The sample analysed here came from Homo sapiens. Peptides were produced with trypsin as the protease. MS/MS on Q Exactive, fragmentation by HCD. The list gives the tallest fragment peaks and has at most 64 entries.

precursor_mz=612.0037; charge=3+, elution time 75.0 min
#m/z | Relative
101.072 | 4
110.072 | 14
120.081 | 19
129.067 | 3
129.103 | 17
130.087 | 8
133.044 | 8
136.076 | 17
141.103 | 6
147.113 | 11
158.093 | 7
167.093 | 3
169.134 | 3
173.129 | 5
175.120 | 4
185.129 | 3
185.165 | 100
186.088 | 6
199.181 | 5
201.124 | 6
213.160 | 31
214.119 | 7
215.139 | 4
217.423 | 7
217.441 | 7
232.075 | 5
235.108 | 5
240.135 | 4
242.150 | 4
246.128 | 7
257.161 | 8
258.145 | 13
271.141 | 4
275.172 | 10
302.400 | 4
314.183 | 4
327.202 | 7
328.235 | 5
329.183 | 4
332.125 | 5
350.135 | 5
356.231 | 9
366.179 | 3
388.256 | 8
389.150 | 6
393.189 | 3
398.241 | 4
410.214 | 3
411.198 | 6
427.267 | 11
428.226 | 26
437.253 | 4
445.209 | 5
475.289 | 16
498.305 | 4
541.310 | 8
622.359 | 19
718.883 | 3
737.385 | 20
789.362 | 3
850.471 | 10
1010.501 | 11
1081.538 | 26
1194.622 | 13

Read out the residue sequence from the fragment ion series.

With a charge of 3+, the precursor at m/z 612.0037 amounts to 1832.989 Da as a neutral molecule.

y-ion series, C-terminus onward, starting at 19.018 (water plus a proton):
y1 147.113: +128.095 = K
y2 275.172: +128.059 = Q
y3 388.256: +113.084 = L/I
y4 475.289: +87.033 = S
y5 622.359: +147.070 = F
y6 737.385: +115.026 = D
y7 850.471: +113.086 = L/I
y8 1010.501: +160.030 = C(+57.02)
y9 1081.538: +71.037 = A
y10 1194.622: +113.084 = L/I
From the last y ion up to MH+: 639.37 = a stretch that the mass alone does not identify

b ladder, starting at 1.007 for a proton, read from the N-terminus:
b2 213.160: +212.153 = possibly L/I + V
b3 327.202: +114.042 = N
b4 398.241: +71.039 = A

The complement of y 1194.622 lies 242.14 from b 398.241: possibly E + L/I, or K + N

Together the steps give [gap 212.153]NA[gap 242.14]LAC[Carbamidomethyl]LDFSLQK, with each open stretch written as its mass. L is written for L/I.

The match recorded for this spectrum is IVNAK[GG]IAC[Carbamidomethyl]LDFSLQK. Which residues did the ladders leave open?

212.153: IV, 212.152 by calculation
242.14: K[GG], 242.138 by calculation
Its calculated mass is 1832.982 Da, and the precursor gives 1832.989.

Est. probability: 0.99
Interpreted peaks:
147.113  y1 +K
275.172  y2 +Q
388.256  y3 +L
475.289  y4 +S
622.359  y5 +F
737.385  y6 +D
850.471  y7 +L
1010.501  y8 +C[Carbamidomethyl]
1081.538  y9 +A
1194.622  y10 +I
718.883  y11++ +K[GG]
213.160  b2 +IV
327.202  b3 +N
398.241  b4 +A
129.103  y1-H2O
130.087  y1-NH3
257.161  y2-H2O
258.145  y2-NH3
185.165  a2
158.093  internal NA-CO
173.129  internal SL-CO
185.129  internal IA
186.088  internal NA
201.124  internal SL
214.119  internal VN
232.075  internal AC[Carbamidomethyl]
235.108  internal FS
242.150  internal LQ
314.183  internal AK[GG]
328.235  internal K[GG]I-CO
329.183  internal SLQ
332.125  internal DFS-H2O
350.135  internal DFS
356.231  internal K[GG]I
389.150  internal C[Carbamidomethyl]LD
427.267  internal AK[GG]I
428.226  internal NAK[GG]
498.305  internal AK[GG]IA
541.310  internal NAK[GG]I
101.072  Imm-Q
120.081  Imm-F
133.044  Imm-C(cam)